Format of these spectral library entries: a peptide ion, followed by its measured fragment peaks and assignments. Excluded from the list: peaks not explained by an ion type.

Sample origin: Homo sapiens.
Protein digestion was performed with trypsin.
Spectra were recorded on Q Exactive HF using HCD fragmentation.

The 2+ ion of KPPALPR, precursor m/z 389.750
#1 [70.066,73] <imm(P)>
#2 [84.081,71] <imm(K-NH3)>
#3 [86.097,31] <imm(L/I)>
#4 [101.107,4] <a1>
#5 [141.102,4] <int. PA-CO>
#6 [158.093,4] <y1-NH3>
#7 [169.097,7] <int. PA>
#8 [175.119,22] <y1>
#9 [195.114,2] <int. PP>
#10 [208.144,11] <b2-H2O>
#11 [209.129,4] <b2-NH3>
#12 [226.155,11] <b2>
#13 [255.145,12] <y2-NH3>
#14 [272.170,9] <y2>
#15 [277.177,36] <y5++>
#16 [282.180,5] <int. PAL>
#17 [325.703,46] <y6++>
#18 [379.234,4] <int. PPAL>
#19 [380.749,3] <parent-H2O++>
#20 [385.256,5] <y3>
#21 [456.295,18] <y4>
#22 [553.346,100] <y5>
#23 [650.401,20] <y6>
Confidence in the match: secure, 99%

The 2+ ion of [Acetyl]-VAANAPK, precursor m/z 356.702
#1 [70.066,28] <imm(P)>
#2 [72.081,23] <imm(V)>
#3 [84.081,20] <imm(K-NH3)>
#4 [87.056,4] <imm(N)>
#5 [101.108,3] <imm(K)>
#6 [114.091,54] <a1>
#7 [129.102,25] <y1-H2O>
#8 [130.086,14] <y1-NH3>
#9 [141.102,2] <int. AP-CO>
#10 [147.113,29] <y1>
#11 [158.093,2] <int. AN-CO>
#12 [169.097,2] <int. AP>
#13 [185.128,9] <a2>
#14 [186.087,3] <int. AN>
#15 [195.113,3] <b2-H2O>
#16 [213.124,4] <b2>
#17 [226.155,16] <y2-H2O>
#18 [244.165,100] <y2>
#19 [257.124,6] <int. AAN>
#20 [284.162,2] <b3>
#21 [315.203,5] <y3>
#22 [328.159,2] <int. AANA>
#23 [429.247,3] <y4>
#24 [500.281,8] <y5>
#25 [571.318,6] <y6>
Confidence in the match: probable, 90%